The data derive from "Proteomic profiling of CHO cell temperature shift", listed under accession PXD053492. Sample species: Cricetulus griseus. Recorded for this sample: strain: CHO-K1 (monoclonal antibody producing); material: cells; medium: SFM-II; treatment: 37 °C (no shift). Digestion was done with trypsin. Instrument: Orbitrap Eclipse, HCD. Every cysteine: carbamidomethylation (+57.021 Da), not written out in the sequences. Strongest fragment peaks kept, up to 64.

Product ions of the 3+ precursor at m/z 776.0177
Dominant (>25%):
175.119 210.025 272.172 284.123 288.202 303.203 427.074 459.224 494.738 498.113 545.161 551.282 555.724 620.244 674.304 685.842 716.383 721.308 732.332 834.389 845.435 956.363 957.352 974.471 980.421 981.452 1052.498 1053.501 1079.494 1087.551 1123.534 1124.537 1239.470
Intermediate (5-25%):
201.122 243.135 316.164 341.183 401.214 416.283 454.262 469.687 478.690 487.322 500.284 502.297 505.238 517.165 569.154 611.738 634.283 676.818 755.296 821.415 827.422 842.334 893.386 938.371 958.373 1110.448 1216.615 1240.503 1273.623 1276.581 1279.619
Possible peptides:
* CCSHPLSNPGELEENDAIGVK (0.99)
Molecular formula: C95H152N28O36S2
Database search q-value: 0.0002
Source protein: Isopentenyl-diphosphate Delta-isomerase 1 (Idi1, G3GR90)
Protein positions: 143-163
Measured neutral mass: 2325.031 Da
Specificity: one end was not made by the enzyme
Marked peaks:
internal PGE	284.123
y3	303.203
y4	416.283
b8-H2O²⁺	469.687
b8²⁺	478.690
y5	487.322
a4	517.165
b4	545.161
b10²⁺	555.724
b11-NH3²⁺	611.738
b11²⁺	620.244
y13²⁺	685.842
y7	716.383
b6	755.296
y8-H2O	827.422
b7	842.334
y8	845.435
b8-H2O	938.371
b8	956.363
y9	974.471
y10	1087.551
b10	1110.448
y11	1216.615
b11	1239.470
y12	1273.623